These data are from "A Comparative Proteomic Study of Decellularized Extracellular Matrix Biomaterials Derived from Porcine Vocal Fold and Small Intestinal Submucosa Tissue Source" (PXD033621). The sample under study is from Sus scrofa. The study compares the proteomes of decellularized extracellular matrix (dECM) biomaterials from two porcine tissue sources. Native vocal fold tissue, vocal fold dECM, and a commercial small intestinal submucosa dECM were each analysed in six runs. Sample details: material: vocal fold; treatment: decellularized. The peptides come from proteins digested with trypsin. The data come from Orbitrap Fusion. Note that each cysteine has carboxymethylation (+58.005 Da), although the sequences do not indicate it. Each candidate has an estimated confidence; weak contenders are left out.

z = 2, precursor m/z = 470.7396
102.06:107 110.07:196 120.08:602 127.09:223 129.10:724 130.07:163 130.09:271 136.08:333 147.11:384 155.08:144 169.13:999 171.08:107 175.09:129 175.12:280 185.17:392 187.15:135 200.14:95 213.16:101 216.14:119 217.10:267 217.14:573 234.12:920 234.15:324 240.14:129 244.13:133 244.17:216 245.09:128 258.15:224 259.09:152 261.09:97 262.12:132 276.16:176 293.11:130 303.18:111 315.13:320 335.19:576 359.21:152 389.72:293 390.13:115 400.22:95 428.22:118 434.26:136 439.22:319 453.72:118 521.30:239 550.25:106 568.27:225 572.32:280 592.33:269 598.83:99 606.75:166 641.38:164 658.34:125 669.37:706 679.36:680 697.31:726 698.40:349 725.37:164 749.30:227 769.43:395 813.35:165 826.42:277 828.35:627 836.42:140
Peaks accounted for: {"y1+ +K": 147.11, "y2+ +S": 234.15, "y4+ +SI": 434.26, "y5+ +S": 521.30, "y6+ +A": 592.33, "y7+ +S": 679.36, "b2+ +NF": 262.12, "y1-H2O+": 129.10, "y1-NH3+": 130.09, "y2-H2O+": 216.14, "b2-NH3+": 245.09, "a2+": 234.12, "imm F": 120.08}
Shortlist:
1. NFSASSISK | confident, 99%
Mods: none | Calculated monoisotopic mass: 939.4662 Da | Observed mass: 939.465 Da | Order taken from the database: N1-F2, S6-I7